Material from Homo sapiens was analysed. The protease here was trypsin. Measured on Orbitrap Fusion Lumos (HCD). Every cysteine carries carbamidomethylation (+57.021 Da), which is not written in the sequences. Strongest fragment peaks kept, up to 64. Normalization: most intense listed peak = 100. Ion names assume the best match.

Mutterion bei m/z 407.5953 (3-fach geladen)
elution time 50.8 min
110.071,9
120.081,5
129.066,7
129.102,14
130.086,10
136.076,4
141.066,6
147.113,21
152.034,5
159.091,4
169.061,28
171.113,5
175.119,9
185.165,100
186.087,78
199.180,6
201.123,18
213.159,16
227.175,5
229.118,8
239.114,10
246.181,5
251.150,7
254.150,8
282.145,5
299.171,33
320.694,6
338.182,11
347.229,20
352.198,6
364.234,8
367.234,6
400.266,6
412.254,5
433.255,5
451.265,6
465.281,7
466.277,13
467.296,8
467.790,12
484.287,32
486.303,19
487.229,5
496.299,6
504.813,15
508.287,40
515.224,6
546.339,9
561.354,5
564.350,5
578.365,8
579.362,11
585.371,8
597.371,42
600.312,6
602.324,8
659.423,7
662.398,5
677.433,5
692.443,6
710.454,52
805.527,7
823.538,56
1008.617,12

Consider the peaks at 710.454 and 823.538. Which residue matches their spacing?
The two peaks differ by 113.084; this matches leucine or isoleucine (L/I), residue mass 113.084.

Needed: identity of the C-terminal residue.
Lysine, K.

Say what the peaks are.
y1 +K 147.113; y2 +V 246.181; y3 +T 347.229; y4 +H 484.287; y5 +L 597.371; y6 +L 710.454; y7 +L 823.538; y9 +GQ 1008.617; y9++ 504.813; y10++ +I 561.354; b2 +VI 213.159; y1-H2O 129.102; y1-NH3 130.086; y4-H2O 466.277; y5-H2O 579.362; y6-H2O 692.443; y7-H2O 805.527; y8-H2O++ 467.296; y8-NH3++ 467.790; y9-NH3++ 496.299; a2 185.165; int(IG) 171.113; int(GQ) 186.087; int(LL-CO) 199.180; int(TV) 201.123; int(LL) 227.175; int(HT) 239.114; int(LH) 251.150; int(IGQ) 299.171; int(HTV) 338.182; int(LHT) 352.198; int(LLH) 364.234; int(IGQL) 412.254; int(LHTV) 451.265; int(LLHT) 465.281; immonium H 110.071

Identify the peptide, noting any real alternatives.
VIGQLLLHTVK - very high, 99%

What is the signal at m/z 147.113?
m/z 147.113 is due to y1, that is, the last residue (K), charge 1+.